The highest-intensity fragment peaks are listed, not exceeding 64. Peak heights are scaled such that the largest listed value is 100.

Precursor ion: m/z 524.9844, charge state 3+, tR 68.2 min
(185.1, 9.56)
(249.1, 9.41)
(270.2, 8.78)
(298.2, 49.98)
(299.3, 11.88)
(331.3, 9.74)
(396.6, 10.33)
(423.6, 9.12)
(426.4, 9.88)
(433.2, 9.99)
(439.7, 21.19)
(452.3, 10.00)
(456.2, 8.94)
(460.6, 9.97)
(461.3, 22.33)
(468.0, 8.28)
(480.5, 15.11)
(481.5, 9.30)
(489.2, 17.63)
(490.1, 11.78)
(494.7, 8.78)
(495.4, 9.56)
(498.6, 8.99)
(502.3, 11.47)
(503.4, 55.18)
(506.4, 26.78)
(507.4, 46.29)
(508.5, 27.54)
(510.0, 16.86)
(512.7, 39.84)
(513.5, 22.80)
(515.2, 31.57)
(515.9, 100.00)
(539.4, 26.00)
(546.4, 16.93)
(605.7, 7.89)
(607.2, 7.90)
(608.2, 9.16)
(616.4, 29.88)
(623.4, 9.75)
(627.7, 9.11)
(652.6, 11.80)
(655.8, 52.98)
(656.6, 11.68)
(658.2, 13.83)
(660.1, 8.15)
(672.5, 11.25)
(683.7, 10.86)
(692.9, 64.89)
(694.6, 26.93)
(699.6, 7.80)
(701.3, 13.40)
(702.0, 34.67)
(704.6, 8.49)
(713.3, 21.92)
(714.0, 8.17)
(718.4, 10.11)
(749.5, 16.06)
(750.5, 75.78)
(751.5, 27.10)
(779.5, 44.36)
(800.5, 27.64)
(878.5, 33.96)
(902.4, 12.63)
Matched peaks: [(270.2, "y2"), (298.2, "y5++"), (702.0, "y13++"), (502.3, "b5"), (461.3, "b9++"), (546.4, "b11++"), (652.6, "y6 or b13++")]
Peptide call: AVAEMK(+8.01)LAVGLLVDK(+8.01)
Confidence: strong, 95%
Also possible: -
Mods: a heavy SILAC label on K6 and a heavy SILAC label on K15
Formula: C58[13C]12H125N13[15N]4O20S
Calculated monoisotopic mass: 1571.9291 Da
Error: +1.4 ppm
Explained intensity: 12%
Cleavages seen: 6 of 14
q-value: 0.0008
Species: Staphylococcus aureus
Order taken from the database: A1-V2, A3-M5, K6-V9, L12-V13, D14-K15

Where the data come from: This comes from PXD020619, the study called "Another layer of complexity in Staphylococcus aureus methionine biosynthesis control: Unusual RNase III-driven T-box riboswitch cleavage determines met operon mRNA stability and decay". Sample species: Staphylococcus aureus subsp. aureus str. Newman. The peptides come from proteins digested with trypsin. MS/MS fragmentation: CID. Fragments were measured at unit resolution, so match them within 0.5 m/z.